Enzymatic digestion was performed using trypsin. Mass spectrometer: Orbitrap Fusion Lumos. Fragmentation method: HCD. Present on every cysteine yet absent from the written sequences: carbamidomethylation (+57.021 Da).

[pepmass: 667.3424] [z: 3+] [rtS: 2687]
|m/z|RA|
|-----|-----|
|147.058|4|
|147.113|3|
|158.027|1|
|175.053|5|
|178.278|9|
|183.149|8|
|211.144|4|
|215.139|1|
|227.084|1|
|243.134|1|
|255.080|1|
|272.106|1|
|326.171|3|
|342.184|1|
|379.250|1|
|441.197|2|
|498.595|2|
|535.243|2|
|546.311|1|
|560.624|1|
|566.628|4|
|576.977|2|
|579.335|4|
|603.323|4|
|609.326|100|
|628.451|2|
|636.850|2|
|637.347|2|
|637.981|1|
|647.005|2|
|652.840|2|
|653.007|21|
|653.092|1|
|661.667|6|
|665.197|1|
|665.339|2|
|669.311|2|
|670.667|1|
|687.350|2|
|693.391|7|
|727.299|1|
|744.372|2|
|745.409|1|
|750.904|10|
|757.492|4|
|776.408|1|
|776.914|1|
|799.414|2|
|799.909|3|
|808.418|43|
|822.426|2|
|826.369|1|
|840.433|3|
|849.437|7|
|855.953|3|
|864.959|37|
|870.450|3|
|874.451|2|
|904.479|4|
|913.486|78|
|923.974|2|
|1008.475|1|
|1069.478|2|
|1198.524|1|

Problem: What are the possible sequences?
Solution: [+43.0058]-MPLDDLDREDEVRLLK
How sure: 85%
Not ruled out: none close

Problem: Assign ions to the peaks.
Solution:
* 147.058 = a1
* 147.113 = y1
* 175.053 = b1
* 183.149 = internal PL-CO
* 211.144 = internal PL
* 272.106 = b2
* 326.171 = internal PLD
* 379.250 = y6++
* 441.197 = internal PLDD
* 576.977 = y14+++
* 579.335 = y9++
* 609.326 = y15+++
* 628.451 = y5
* 636.850 = y10++
* 637.347 = y10++ M+1
* 661.667 = precursor-NH3+++
* 669.311 = internal PLDDLD
* 693.391 = y11++
* 750.904 = y12++
* 757.492 = y6
* 799.414 = y13-H2O++
* 799.909 = y13-NH3++
* 808.418 = y13++
* 855.953 = y14-H2O++
* 864.959 = y14++
* 904.479 = y15-H2O++
* 913.486 = y15++